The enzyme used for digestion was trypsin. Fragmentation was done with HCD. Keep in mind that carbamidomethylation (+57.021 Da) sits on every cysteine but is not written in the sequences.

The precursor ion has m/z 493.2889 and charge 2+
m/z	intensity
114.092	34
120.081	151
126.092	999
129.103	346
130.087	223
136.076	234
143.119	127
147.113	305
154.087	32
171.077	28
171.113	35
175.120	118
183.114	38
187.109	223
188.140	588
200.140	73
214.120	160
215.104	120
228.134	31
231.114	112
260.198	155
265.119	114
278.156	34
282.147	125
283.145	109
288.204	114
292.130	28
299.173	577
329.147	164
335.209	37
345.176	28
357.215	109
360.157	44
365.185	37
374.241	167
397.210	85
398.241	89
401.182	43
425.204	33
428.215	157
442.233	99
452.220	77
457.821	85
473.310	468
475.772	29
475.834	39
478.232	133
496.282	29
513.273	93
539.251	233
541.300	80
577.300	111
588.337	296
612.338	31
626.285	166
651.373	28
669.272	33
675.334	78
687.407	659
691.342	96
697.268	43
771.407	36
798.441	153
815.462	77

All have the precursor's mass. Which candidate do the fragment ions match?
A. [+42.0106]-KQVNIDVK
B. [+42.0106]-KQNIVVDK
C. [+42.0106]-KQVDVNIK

Best fit: C

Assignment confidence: 98%
Ions assigned: 147.113 (y1), 260.198 (y2), 374.241 (y3), 473.310 (y4), 588.337 (y5), 687.407 (y6), 815.462 (y7), 171.113 (b1), 299.173 (b2), 398.241 (b3), 513.273 (b4), 612.338 (b5), 129.103 (y1-H2O), 130.087 (y1-NH3), 357.215 (y3-NH3), 798.441 (y7-NH3), 282.147 (b2-NH3), 143.119 (a1), 329.147 (internal DVN), 428.215 (internal VDVN), 442.233 (internal QVDV)